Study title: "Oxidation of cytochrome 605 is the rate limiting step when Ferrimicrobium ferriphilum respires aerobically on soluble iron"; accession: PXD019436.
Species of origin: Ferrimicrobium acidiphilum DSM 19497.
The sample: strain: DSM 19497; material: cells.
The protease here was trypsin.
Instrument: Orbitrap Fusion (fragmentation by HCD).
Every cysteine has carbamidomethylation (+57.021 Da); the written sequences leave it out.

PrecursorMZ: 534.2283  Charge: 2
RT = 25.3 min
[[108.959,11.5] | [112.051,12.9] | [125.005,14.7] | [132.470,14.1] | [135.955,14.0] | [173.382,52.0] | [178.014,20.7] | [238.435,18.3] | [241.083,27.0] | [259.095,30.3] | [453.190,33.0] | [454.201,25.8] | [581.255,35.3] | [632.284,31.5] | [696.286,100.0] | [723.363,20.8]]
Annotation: 241.083 (b2-H2O) | 259.095 (b2) | 453.190 (y3) | 581.255 (y4) | 632.284 (y5-CH4SO) | 696.286 (y5)
Rank 1: EEIDQMM[Oxidation]R (confidence 0.60); or EEIDQM[Oxidation]MR (confidence 0.40)
The fragments leave the site open.
Source protein: Chaperone protein DnaK (dnaK, A0A0D8FY77); Protein positions: 482-489; Species: Ferrimicrobium acidiphilum